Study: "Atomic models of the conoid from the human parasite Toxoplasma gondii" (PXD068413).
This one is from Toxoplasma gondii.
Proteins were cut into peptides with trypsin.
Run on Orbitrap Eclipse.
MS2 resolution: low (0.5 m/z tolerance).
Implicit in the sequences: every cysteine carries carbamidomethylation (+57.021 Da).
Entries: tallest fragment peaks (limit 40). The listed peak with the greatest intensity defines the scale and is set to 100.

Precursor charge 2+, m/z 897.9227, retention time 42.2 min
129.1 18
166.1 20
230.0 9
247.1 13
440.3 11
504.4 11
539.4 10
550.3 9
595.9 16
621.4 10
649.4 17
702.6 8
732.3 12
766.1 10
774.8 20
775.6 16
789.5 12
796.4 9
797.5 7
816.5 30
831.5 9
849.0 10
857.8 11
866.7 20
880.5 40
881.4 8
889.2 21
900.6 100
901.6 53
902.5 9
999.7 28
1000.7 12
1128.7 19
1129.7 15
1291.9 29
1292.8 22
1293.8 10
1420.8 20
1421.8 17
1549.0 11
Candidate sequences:
#1 VM[+15.9949]KEYEVPTYGYGSR [99%]
Chemical formula: C80H119N19O26S
Calculated monoisotopic mass: 1793.8294 Da
Mass error: +0.8 ppm
Intensity explained: 57%
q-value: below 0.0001
Taxon: Toxoplasma gondii
Peak identities:
129.1 18 ?
166.1 20 ?
230.0 9 ?
247.1 13 b2
440.3 11 ?
504.4 11 b4
539.4 10 y5
550.3 9 ?
595.9 16 ?
621.4 10 ?
649.4 17 b5-H2O
702.6 8 y6
732.3 12 ?
766.1 10 y13-H2O++
774.8 20 ?
775.6 16 ?
789.5 12 ?
796.4 9 ?
797.5 7 ?
816.5 30 ?
831.5 9 ?
849.0 10 ?
857.8 11 ?
866.7 20 ?
880.5 40 ?
881.4 8 ?
889.2 21 prec-H2O++
900.6 100 y8
901.6 53 y8 isotope
902.5 9 ?
999.7 28 y9
1000.7 12 y9 isotope
1128.7 19 y10
1129.7 15 y10 isotope
1291.9 29 y11
1292.8 22 y11 isotope
1293.8 10 ?
1420.8 20 y12
1421.8 17 y12 isotope
1549.0 11 y13